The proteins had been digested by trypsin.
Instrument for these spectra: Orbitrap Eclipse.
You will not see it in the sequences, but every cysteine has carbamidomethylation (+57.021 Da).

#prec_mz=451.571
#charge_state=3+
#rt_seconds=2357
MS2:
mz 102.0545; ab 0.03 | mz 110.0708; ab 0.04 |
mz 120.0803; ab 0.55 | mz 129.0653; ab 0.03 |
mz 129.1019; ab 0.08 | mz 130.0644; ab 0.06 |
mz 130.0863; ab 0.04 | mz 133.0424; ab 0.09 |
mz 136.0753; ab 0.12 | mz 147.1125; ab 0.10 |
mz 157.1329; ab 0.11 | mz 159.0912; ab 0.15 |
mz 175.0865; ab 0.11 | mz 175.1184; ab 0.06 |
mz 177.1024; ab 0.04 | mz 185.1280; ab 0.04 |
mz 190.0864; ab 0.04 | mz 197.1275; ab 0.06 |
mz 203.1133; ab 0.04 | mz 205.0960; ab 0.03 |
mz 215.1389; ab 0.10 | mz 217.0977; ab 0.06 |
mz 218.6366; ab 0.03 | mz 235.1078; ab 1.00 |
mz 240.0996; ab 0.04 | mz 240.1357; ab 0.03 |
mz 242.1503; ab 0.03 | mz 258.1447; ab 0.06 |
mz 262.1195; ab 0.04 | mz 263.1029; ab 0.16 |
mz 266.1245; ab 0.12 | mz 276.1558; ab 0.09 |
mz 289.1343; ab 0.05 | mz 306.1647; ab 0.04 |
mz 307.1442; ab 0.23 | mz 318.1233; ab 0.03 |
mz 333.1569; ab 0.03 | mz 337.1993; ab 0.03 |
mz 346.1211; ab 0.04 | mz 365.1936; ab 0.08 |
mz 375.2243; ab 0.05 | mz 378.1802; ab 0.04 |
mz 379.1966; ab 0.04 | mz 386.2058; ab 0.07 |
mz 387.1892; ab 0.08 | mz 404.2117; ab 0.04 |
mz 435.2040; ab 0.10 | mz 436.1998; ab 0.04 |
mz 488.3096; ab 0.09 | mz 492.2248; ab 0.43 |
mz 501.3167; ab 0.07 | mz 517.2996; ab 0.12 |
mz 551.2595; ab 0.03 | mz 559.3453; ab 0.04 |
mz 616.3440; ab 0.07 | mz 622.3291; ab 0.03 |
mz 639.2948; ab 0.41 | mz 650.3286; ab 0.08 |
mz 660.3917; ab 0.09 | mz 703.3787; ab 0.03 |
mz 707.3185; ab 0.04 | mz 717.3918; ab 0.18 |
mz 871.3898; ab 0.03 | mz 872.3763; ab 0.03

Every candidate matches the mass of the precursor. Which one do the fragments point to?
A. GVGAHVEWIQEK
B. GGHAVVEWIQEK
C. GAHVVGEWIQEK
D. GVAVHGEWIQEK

It is C, GAHVVGEWIQEK.

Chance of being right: 99%
Explained peaks:
159.09,immonium W
266.12,b3
517.30,y4
147.11,y1
276.16,y2
129.10,y1-H2O
387.19,y3-NH3
365.19,b4
650.33,b7
386.21,y3-H2O
258.14,y2-H2O
110.07,immonium H
130.09,y1-NH3
404.21,y3
337.20,a4
102.05,immonium E
703.38,y5
622.33,a7
129.07,b2
Apparently also in the isolation window: DFFGGACK, charge 2, m/z 451.20; its peaks: b2 263.10, y2 307.14, y3 378.18, y4 435.20, y5 492.22, y6 639.29